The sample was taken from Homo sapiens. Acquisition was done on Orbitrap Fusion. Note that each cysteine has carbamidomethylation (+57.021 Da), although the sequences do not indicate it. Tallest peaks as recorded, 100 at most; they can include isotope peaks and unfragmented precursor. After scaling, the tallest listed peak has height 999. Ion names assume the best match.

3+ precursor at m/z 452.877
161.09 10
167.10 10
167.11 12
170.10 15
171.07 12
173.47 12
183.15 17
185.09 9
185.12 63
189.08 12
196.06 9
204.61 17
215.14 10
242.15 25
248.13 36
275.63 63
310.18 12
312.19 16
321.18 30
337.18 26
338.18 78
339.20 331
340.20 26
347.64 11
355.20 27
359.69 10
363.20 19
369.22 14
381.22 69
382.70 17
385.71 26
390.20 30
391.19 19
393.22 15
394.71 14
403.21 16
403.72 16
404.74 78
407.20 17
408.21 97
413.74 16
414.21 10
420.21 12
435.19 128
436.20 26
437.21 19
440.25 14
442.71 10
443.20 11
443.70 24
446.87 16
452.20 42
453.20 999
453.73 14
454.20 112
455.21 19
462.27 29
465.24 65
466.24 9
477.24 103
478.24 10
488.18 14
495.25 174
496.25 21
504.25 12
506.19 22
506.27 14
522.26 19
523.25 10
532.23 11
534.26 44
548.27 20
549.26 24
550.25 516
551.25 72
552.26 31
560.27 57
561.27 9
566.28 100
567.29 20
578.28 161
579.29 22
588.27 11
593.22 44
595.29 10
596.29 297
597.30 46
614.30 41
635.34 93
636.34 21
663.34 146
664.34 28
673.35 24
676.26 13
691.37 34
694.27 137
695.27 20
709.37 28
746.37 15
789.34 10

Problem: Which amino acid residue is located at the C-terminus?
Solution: Arginine (R)

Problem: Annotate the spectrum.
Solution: y1+ +R[Label:13C(6)15N(4)] = 185.12 | y2+ +G = 242.15 | y3+ +P = 339.20 | y3++ = 170.10 | y4+ +S[Phospho] = 506.19 | y5+ +S = 593.22 | y6+ +T = 694.27 | y6++ = 347.64 | b3+ +R[Label:13C(6)15N(4)]GN = 338.18 | b5+ +DP = 550.25 | b5++ = 275.63 | b6+ +L = 663.34 | b7++ +T = 382.70 | y1-H2O+ = 167.11 | y4-H3PO4+ = 408.21 | y4-H2O+ = 488.18 | y4-H3PO4++ = 204.61 | y5-H3PO4+ = 495.25 | y5-H3PO4++ = 248.13 | y6-H3PO4+ = 596.29 | y6-H2O+ = 676.26 | y7-H3PO4+ = 709.37 | y7-H2O+ = 789.34 | y8-H3PO4++ = 403.72 | y8-H2O++ = 443.70 | b4-H2O+ = 435.19 | b7-H2O+ = 746.37 | a3+ = 310.18 | a5+ = 522.26 | a6+ = 635.34 | p-H3PO4+++ = 420.21 | p-H2O+++ = 446.87 | internal-TS-CO = 161.09 | internal-TS-H2O = 171.07 | internal-TS = 189.08 | internal-LT = 215.14 | internal-PLT = 312.19 | y3+ M+1 = 340.20 | y5-H3PO4+ M+1 = 496.25 | b5+ M+1 = 551.25 | b5+ M+2 = 552.26 | y6-H3PO4+ M+1 = 597.30 | a6+ M+1 = 636.34 | b6+ M+1 = 664.34 | y6+ M+1 = 695.27

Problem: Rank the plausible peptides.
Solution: R[Label:13C(6)15N(4)]GNDPLTSS[Phospho]PGR[Label:13C(6)15N(4)] (secure)